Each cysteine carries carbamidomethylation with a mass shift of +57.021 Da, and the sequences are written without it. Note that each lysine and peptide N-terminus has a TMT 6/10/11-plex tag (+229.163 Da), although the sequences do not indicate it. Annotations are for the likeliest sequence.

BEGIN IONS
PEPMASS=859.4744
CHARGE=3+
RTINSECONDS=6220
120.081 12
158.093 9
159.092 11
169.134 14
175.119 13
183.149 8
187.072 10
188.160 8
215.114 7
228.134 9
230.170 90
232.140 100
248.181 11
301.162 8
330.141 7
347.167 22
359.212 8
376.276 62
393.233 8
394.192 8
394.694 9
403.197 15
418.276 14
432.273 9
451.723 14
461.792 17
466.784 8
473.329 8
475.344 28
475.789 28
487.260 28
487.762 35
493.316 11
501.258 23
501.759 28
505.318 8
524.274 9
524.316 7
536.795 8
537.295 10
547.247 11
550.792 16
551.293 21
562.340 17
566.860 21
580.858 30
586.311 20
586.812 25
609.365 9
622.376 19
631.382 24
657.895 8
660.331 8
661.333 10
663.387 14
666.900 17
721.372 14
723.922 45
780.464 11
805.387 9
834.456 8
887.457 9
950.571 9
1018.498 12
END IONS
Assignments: 175.119 -> y1 +R, 232.140 -> y2 +G, 359.212 -> b1 +E, 432.273 -> b3++ +KF, 950.571 -> b4 +S, 475.789 -> b4++, 524.316 -> b5++ +P, 580.858 -> b6++ +L, 631.382 -> b7++ +T, 666.900 -> b8++ +A, 723.922 -> b9++ +N, 780.464 -> b10++ +L, 158.093 -> y1-NH3, 215.114 -> y2-NH3, 466.784 -> b4-H2O++, 622.376 -> b7-H2O++, 657.895 -> b8-H2O++, 120.081 -> Imm-F, 230.170 -> cleaved tag
Peptide: EKFSPLTANLMNLLAENGR
Est. probability: 0.90
PTMs: only the fixed ones
Formula: C108[13C]8H192N28[15N]2O33S
Calculated monoisotopic mass: 2575.4198 Da
Precursor error: -7.1 ppm
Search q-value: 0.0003
Protein match: ATP synthase peripheral stalk subunit OSCP, mitochondrial (Atp5po, Q9DB20)
Species: Mus musculus
Residues whose order the peaks leave open: K2-F3, M11-N17

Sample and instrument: Taxonomy: Mus musculus. Cleaved with trypsin. Instrument | Q Exactive HF.